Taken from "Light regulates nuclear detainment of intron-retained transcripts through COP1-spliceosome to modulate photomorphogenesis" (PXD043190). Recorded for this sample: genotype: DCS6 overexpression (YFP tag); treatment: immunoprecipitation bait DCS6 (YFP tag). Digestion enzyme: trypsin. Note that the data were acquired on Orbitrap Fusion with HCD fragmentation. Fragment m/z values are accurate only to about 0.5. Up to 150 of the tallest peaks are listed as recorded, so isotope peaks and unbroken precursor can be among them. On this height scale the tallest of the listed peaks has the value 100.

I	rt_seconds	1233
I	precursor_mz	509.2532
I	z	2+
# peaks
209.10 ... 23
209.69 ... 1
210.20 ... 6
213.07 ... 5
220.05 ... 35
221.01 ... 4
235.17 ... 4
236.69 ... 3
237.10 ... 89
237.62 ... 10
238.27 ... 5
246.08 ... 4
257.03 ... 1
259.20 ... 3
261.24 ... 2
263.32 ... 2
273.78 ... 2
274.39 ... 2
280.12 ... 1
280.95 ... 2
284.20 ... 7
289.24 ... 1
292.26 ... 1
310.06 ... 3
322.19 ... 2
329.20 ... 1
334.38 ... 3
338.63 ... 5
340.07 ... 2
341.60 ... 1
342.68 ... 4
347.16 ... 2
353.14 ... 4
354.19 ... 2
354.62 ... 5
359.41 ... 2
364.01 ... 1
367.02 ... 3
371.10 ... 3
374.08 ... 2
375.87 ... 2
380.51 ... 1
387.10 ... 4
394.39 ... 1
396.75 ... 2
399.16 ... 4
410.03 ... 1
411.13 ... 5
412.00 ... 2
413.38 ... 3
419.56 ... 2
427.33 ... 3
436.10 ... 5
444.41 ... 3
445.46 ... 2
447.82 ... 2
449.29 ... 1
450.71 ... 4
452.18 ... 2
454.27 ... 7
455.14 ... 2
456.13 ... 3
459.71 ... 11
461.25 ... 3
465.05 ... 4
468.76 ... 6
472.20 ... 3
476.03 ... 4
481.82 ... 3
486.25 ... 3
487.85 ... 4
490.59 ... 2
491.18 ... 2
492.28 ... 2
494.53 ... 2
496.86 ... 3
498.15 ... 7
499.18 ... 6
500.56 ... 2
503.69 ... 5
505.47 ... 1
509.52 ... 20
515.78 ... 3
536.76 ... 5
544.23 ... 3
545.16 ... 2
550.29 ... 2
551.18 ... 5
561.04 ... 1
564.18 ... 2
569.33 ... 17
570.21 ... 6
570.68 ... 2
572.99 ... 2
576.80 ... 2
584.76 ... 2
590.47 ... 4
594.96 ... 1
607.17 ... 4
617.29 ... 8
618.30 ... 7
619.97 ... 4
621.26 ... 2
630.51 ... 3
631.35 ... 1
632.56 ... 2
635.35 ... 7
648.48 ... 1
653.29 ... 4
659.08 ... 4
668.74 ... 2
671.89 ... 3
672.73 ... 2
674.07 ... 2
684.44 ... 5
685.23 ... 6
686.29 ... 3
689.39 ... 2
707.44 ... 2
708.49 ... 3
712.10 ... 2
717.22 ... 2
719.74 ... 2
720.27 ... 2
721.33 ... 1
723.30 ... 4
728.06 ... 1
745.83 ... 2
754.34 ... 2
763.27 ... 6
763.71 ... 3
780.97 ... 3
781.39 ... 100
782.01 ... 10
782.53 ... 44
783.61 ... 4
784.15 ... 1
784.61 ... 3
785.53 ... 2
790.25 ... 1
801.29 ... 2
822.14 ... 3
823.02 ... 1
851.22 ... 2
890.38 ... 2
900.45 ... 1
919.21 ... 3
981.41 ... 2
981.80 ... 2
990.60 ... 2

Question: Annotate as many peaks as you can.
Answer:
y2 +YK 310.06
y3 +T 411.13
y5 +AS 569.33
y7 +PD 781.39
y8^2+ +H 459.71
b2 +VH 237.10
a2 209.10
y3 13C 412.00
y5 13C 570.21

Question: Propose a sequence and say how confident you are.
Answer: VHPDASTYK
Posterior probability: 0.99